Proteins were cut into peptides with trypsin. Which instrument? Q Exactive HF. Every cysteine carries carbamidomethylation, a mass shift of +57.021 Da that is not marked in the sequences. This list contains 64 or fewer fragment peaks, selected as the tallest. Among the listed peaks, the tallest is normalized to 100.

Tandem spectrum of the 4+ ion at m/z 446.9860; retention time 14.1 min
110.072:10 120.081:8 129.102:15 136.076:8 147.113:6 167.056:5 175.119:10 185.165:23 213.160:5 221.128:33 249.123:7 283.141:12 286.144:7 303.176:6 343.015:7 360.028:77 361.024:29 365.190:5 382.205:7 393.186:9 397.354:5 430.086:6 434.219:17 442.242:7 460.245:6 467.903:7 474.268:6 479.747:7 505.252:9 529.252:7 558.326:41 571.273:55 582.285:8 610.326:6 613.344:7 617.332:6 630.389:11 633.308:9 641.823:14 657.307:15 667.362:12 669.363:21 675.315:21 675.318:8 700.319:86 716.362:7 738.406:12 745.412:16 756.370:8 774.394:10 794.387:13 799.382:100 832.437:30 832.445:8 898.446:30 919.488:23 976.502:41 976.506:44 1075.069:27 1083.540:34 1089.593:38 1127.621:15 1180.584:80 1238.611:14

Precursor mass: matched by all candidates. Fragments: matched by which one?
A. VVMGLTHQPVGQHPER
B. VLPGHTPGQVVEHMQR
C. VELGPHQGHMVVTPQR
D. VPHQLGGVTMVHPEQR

VLPGHTPGQVVEHMQR (B). Matched b and y ions by option: 4 for A, 11 for B, 2 for C and 2 for D.

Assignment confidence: 0.99
Annotated peaks:
* 175.12 = y1
* 303.18 = y2
* 434.22 = y3
* 571.27 = y4
* 286.14 = y4++
* 700.32 = y5
* 799.38 = y6
* 898.45 = y7
* 1083.54 = y9
* 1180.58 = y10
* 213.16 = b2
* 505.25 = y8-NH3++
* 582.29 = y10-NH3++
* 667.36 = b13-H2O++
* 185.17 = a2
* 283.14 = internal-PGQ
* 393.19 = internal-PGHT
* 110.07 = imm H
Likely also present: TFLGSSDKLQNK (3+, m/z 446.57): y1 147.11, b2 249.12, y5 630.39, y8 919.49, y9 976.51, y10 1089.59